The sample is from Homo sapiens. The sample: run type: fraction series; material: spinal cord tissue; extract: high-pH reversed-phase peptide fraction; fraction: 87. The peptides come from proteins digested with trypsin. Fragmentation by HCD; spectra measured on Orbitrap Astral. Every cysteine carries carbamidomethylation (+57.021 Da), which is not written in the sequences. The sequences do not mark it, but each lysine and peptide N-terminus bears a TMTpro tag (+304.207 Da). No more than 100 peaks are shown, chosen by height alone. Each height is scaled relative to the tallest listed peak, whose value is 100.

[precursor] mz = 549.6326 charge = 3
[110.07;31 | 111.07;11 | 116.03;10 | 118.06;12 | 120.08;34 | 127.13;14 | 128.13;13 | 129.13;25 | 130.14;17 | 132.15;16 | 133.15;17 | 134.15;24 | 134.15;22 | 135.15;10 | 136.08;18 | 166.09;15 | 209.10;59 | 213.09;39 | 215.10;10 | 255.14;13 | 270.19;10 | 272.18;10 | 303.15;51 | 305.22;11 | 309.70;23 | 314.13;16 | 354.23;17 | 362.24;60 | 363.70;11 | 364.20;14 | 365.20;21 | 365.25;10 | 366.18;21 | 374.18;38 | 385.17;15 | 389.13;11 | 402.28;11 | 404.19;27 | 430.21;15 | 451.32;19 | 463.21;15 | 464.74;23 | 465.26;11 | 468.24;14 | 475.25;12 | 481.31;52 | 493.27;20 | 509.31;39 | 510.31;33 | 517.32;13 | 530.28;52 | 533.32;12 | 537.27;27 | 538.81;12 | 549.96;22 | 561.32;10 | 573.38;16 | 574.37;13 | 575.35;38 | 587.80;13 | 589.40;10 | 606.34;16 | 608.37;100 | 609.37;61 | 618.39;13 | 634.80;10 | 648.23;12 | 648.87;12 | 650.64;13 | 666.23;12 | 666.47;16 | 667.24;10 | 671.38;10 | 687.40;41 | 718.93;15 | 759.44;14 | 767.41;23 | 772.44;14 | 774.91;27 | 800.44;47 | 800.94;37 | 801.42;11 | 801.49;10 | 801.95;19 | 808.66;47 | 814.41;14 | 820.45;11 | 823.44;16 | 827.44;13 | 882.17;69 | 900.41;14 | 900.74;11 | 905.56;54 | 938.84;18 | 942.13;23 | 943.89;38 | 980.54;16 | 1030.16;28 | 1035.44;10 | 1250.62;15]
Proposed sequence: GFVPDTPVGVAHF (near certain, 99%)
Chemical formula: C72[13C]7H116N16[15N]2O20; Precursor error: -1.8 ppm; Intensity explained: 36%; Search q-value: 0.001; Source protein: IQ motif and SEC7 domain-containing protein 1 (IQSEC1, Q6DN90); Residues: 550-562; Species: Homo sapiens; Observed mass: 1645.876 Da; Order not shown by the fragments: P4-D5, P7-V8, G9-V10
Ions assigned: 110.07 Imm-H, 120.08 Imm-F, 127.13 tag reporter, 128.13 tag reporter, 129.13 tag reporter, 130.14 tag reporter, 132.15 tag reporter, 133.15 tag reporter, 134.15 tag reporter, 134.15 tag reporter, 135.15 tag reporter, 166.09 y1, 303.15 y2, 305.22 whole tag, 314.13 PDT internal, 362.24 b1, 363.70 y7++, 374.18 y3, 481.31 a2, 509.31 b2, 530.28 y5, 561.32 PVGVAH internal, 608.37 b3, 609.37 b3 isotope, 687.40 b4-H2O, 820.45 b5, 827.44 y8